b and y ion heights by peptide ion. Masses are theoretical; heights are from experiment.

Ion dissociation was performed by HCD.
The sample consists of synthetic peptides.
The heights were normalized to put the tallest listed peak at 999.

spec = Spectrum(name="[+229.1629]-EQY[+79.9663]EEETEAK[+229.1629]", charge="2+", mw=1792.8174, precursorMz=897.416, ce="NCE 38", ms2=[(359.213, 999, "b1"), (376.276, 999, "y1"), (447.313, 959, "y2"), (487.271, 619, "b2"), (576.355, 300, "y3"), (677.403, 509, "y4"), (730.301, 290, "b3"), (806.446, 280, "y5"), (859.344, 240, "b4"), (935.488, 240, "y6"), (988.386, 310, "b5"), (1064.531, 230, "y7"), (1117.429, 290, "b6"), (1218.476, 80, "b7"), (1307.561, 90, "y8"), (1347.519, 230, "b8"), (1435.619, 70, "y9")])

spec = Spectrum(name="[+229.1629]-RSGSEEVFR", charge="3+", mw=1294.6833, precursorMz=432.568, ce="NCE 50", ms2=[(175.119, 999, "y1"), (265.666, 20, "b3^2"), (309.182, 50, "b4^2"), (322.187, 260, "y2"), (373.703, 260, "b5^2"), (386.271, 50, "b1"), (421.256, 190, "y3"), (550.298, 120, "y4"), (617.357, 30, "b4"), (679.341, 20, "y5"), (746.399, 70, "b5"), (766.373, 20, "y6"), (875.442, 30, "b6"), (910.427, 20, "y8")])

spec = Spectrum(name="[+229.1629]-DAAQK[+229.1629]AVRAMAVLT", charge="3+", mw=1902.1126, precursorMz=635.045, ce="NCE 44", ms2=[(120.066, 408, "y1"), (233.150, 263, "y2"), (345.197, 999, "b1"), (381.221, 53, "y7^2"), (416.234, 394, "b2"), (486.798, 723, "b5^2"), (522.316, 946, "b6^2"), (571.850, 486, "b7^2"), (615.330, 237, "b4"), (649.901, 342, "b8^2"), (685.419, 237, "b9^2"), (744.450, 210, "y12^2"), (750.940, 670, "b10^2"), (761.434, 39, "y7"), (779.969, 66, "y13^2"), (786.458, 605, "b11^2"), (835.992, 105, "b12^2"), (860.502, 53, "y8"), (931.539, 66, "y9"), (1043.625, 39, "b6"), (1142.693, 53, "b7"), (1298.794, 26, "b8")])

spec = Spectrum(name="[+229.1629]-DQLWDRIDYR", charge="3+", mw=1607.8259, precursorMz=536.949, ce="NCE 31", ms2=[(175.119, 48, "y1"), (338.182, 612, "y2"), (345.197, 48, "b1"), (361.701, 64, "y5^2"), (473.256, 48, "b2"), (522.277, 32, "b6^2"), (566.293, 16, "y4"), (586.340, 64, "b3"), (632.825, 48, "y9^2"), (636.333, 999, "b8^2"), (717.864, 16, "b9^2"), (887.446, 64, "b5")])